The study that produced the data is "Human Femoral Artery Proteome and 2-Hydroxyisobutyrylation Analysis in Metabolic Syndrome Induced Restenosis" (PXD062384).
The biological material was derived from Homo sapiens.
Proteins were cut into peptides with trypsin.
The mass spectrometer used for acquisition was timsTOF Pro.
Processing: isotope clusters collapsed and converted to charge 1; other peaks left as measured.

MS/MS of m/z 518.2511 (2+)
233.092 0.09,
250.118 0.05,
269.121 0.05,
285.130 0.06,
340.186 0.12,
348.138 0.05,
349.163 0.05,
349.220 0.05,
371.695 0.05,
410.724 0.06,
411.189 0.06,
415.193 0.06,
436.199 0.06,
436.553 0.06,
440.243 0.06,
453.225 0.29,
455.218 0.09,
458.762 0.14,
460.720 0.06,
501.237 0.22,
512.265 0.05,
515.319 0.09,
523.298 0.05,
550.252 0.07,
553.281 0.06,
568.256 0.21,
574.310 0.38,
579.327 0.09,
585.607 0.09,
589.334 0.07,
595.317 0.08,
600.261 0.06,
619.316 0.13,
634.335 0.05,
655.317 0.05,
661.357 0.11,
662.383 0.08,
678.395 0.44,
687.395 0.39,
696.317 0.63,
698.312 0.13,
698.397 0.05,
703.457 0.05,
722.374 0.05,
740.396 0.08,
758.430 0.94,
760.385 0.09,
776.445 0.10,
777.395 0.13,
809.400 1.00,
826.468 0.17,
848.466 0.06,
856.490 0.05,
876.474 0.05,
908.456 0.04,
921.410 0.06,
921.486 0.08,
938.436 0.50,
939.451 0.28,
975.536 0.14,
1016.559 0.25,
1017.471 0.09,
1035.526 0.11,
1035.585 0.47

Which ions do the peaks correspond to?
| m/z | ion |
|---|---|
| 453.225 | y3 +FMR |
| 568.256 | y4 +D |
| 696.317 | y5 +Q |
| 809.400 | y6 +I |
| 938.436 | y7 +E |
| 340.186 | b3 +PEI |
| 436.199 | y3-NH3 |
| 550.252 | y4-H2O |
| 921.410 | y7-NH3 |
| 460.720 | y7-H2O(2+) |

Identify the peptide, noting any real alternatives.
PEIQDFMR (prob. 99%)

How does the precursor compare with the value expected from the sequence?
Compared with the calculated m/z (518.2500), the error amounts to +2.1 ppm.

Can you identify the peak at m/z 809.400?
For m/z 809.400, the assignment is y6: the last 6 residues (IQDFMR), charge 1+.

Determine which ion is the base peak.
m/z 809.400 corresponds to y6, i.e. the last 6 residues (IQDFMR), charge 1+.

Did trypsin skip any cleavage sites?
Missed sites: 0.